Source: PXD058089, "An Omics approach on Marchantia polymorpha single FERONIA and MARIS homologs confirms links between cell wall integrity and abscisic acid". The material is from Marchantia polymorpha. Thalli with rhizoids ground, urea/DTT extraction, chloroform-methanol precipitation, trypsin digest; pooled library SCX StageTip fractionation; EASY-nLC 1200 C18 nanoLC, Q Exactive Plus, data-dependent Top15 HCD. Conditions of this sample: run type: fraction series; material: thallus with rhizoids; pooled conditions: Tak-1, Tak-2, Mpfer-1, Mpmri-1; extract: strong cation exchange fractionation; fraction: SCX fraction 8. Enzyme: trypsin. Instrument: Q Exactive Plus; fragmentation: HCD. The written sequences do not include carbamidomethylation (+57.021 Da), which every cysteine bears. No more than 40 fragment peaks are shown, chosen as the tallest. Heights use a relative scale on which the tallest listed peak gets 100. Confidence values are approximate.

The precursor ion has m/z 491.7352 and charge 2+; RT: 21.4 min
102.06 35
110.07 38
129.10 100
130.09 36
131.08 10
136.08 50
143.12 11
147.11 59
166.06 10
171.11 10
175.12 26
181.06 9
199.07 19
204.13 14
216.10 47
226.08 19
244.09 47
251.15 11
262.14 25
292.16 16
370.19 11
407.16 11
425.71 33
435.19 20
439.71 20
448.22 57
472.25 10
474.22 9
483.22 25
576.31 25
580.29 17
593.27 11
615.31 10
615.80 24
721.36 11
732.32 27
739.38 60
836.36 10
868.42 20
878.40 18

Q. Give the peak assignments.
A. 147.11 = y1; 262.14 = y2; 448.22 = y3; 576.31 = y4; 739.38 = y5; 370.19 = y5^2+; 868.42 = y6; 244.09 = b2; 407.16 = b3; 836.36 = b6; 129.10 = y1-H2O; 130.09 = y1-NH3; 425.71 = y6-H2O^2+; 226.08 = b2-H2O; 216.10 = a2; 483.22 = precursor-NH3^2+; 292.16 = internal YK; 593.27 = internal YKWD; 102.06 = imm. E; 136.08 = imm. Y

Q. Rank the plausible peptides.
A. NEYKWDK [99%]